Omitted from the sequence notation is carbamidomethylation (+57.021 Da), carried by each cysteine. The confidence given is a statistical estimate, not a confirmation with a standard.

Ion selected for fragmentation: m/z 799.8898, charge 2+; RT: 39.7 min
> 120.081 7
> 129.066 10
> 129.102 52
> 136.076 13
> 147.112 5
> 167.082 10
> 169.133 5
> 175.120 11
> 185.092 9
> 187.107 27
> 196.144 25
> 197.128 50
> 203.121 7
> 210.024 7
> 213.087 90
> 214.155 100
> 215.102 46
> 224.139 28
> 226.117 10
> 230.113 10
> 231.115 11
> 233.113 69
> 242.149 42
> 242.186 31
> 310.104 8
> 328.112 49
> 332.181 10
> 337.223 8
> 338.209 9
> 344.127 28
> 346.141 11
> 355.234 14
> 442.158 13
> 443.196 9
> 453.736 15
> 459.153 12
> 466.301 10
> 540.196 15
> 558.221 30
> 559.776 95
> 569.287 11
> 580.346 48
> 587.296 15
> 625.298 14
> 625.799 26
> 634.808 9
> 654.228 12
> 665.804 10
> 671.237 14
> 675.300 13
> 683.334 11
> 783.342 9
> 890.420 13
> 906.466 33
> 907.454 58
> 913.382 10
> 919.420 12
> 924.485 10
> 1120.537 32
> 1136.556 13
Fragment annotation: y2 +DV at 233.113, y3 +V at 332.181, y6 +PDM at 675.300, b2 +QI at 242.149, b3 +L at 355.234, b8 at 924.485, b10 +PD at 1136.556, y2-H2O at 215.102, b2-H2O at 224.139, b3-H2O at 337.223, b3-NH3 at 338.209, b4-NH3 at 466.301, b5-NH3 at 580.346, b8-H2O at 906.466, b8-NH3 at 907.454, b8-H2O^2 at 453.736, b10-H2O^2 at 559.776, b11-H2O^2 at 625.298, a2 at 214.155, internal-PD-CO at 185.092, internal-MV-CO at 203.121, internal-PD at 213.087, internal-MV at 231.115, internal-LK at 242.186, internal-PDD at 328.112, internal-PDM at 344.127, internal-DMV at 346.141, internal-NPDD at 442.158, internal-PDMV at 443.196, internal-DPDM at 459.153, internal-PDDPD at 540.196, internal-PDMVD at 558.221, internal-PDDPDM at 671.237
Likeliest peptide: QILKNPDDPDMVDV (0.90)
Chemical formula: C68H111N17O25S
Monoisotopic mass: 1597.7658 Da
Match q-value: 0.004
Protein: Filaggrin (FLG, P20930)
Protein positions: 43-56
Cleavage: one end was not made by the enzyme

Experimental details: Sample species: Homo sapiens. Digestion protease: trypsin. Run on Q Exactive, fragmented with HCD.